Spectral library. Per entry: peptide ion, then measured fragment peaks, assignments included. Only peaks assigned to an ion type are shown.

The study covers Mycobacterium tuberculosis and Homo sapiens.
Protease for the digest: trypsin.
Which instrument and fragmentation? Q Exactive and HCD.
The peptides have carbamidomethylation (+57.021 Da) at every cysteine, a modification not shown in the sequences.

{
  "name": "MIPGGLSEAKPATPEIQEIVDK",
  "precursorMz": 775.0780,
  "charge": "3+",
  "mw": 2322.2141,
  "data": [[217.136, 1000, "a(2)"], [129.102, 708, "y(1)-H2O"], [1070.572, 387, "y(9)"], [212.102, 358, "int. PGG"], [1339.705, 357, "y(12)"], [147.112, 349, "y(1)"], [297.191, 310, "int. AKP"], [1040.551, 293, "y(20)++ iso1"], [325.186, 228, "int. IPGG"], [262.140, 228, "y(2)"], [535.787, 215, "y(9)++"], [130.086, 191, "y(1)-NH3"], [104.053, 186, "M immonium"], [991.519, 159, "y(19)++"], [270.144, 153, "int. PAT"], [245.131, 153, "b(2)"], [361.207, 143, "y(3)"], [1040.051, 141, "y(20)++"], [731.391, 108, "y(6)"], [101.071, 108, "Q immonium"], [844.479, 103, "y(7)"], [228.134, 100, "int. GGL"], [597.285, 94, "int. PEIQE"], [474.292, 90, "y(4)"], [710.368, 87, "int. PEIQEI"], [412.219, 87, "int. PGGLS"], [693.703, 85, "y(20)+++"], [1322.704, 75, "y(12)-H2O iso1"], [1321.704, 74, "y(12)-H2O"], [258.144, 70, "int. GLS"], [371.192, 69, "int. EIQ"], [1171.615, 68, "y(10)"], [340.186, 64, "int. PEI"], [240.134, 62, "int. GLS-H2O"]]
}
Certainty: 99%

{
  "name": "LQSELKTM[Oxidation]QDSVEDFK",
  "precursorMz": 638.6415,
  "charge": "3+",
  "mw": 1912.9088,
  "data": [[129.102, 1000, "y(1)-H2O"], [101.071, 728, "Q immonium"], [120.081, 529, "F immonium"], [147.112, 479, "y(1)"], [294.180, 411, "y(2)"], [242.149, 237, "b(2)"], [130.086, 229, "y(1)-NH3"], [312.155, 191, "b(3)-NH3"], [225.123, 150, "b(2)-NH3"], [724.348, 112, "y(6)"], [538.242, 103, "y(4)"], [1151.521, 101, "y(10)-CH4SO"], [409.208, 94, "y(3)"], [836.891, 85, "y(14)++"], [640.312, 82, "y(11)-CH4SO++"], [839.374, 77, "y(7)"], [1215.526, 75, "y(10)"], [102.055, 69, "E immonium"], [672.307, 65, "y(11)++"], [804.889, 51, "y(14)-CH4SO++"]]
}
Certainty: 99%

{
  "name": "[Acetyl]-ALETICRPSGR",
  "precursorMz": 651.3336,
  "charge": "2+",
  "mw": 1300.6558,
  "data": [[416.224, 1000, "y(4)"], [227.138, 995, "b(2)"], [715.328, 896, "y(6)-NH3"], [473.747, 798, "y(8)++"], [929.460, 736, "y(8)-NH3"], [175.119, 626, "y(1)"], [243.133, 602, "int. LE"], [356.182, 511, "b(3)"], [828.412, 444, "y(7)-NH3"], [642.328, 438, "precursor-H2O++"], [1058.503, 412, "y(9)-NH3"], [886.447, 404, "b(7)"], [439.217, 390, "b(4)-H2O"], [457.228, 319, "b(4)"], [112.087, 280, "R-NH3 immonium"], [215.138, 279, "int. TI"], [326.170, 251, "int. LET-H2O"], [187.144, 243, "int. TI-CO"], [555.298, 240, "y(5)-NH3"], [102.055, 209, "E immonium"], [594.810, 202, "y(10)++"], [399.197, 182, "y(4)-NH3"], [552.303, 171, "b(5)-H2O"], [538.270, 160, "y(9)++"], [344.182, 149, "int. LET"], [213.086, 147, "int. ET-H2O"], [158.092, 145, "y(1)-NH3"], [1127.549, 133, "b(10)"], [232.140, 128, "y(2)"], [133.043, 120, "C(cam) immonium"], [1099.549, 115, "a(10)"], [185.091, 109, "int. PS"], [366.681, 108, "y(6)++"], [231.097, 105, "int. ET"], [423.222, 99, "y(7)++"], [858.450, 93, "a(7)"], [286.666, 91, "y(5)++"], [946.489, 88, "y(8)"], [732.353, 87, "y(6)"], [465.237, 81, "y(8)-NH3++"], [157.108, 74, "y(1)-H2O"], [398.214, 67, "y(4)-H2O"], [358.164, 64, "y(6)-NH3++"], [586.301, 57, "y(10)-NH3++"], [114.055, 55, "b(1)"], [845.444, 54, "y(7)"], [464.742, 54, "y(8)-H2O++"], [197.128, 52, "int. TI-H2O"]]
}
Certainty: 99%